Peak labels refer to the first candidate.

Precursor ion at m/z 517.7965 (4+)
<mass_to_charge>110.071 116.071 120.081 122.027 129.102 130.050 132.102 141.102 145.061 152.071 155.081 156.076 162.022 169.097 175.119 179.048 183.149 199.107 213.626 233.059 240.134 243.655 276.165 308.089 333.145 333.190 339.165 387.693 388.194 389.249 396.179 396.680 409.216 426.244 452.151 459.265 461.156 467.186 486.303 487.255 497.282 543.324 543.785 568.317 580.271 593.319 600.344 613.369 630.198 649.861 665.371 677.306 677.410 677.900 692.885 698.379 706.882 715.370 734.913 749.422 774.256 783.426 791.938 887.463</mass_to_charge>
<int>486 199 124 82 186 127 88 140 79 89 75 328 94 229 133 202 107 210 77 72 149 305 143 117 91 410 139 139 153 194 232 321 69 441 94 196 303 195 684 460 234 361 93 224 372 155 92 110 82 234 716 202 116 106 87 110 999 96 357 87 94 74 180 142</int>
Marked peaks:
  706.882 b13++
  486.303 y4
  543.324 y5
  734.913 y13++
  243.655 y4++
  649.861 b12++
  389.249 y3
  791.938 b15++
  593.319 b11++
  388.194 b4
  276.165 y2
  175.119 y1
  613.369 y11++
  715.370 b7
  543.785 b10++
  600.344 b6
  783.426 b15-NH3++
Candidate peptides:
1. RSGSVIDQSRVLNLGPITR (very high)
Modified residues: none | Elemental formula: C87H154N30O28 | Calculated mass: 2067.1549 Da | Intensity explained: 33% | Protein match: Uromodulin (UMOD, P07911) | Location: 588-606 | Taxon: Homo sapiens | Order not fixed by the main ion series: R1-S4, V5-I6, S9-R10

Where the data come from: Organism: Homo sapiens. Conditions of this sample: material: urine; clinical group: healthy; extract: endogenous peptide fraction (ultrafiltrate); fraction: fraction 7-9; method: LC-MS/MS, Q Exactive. Fragmentation mode: HCD.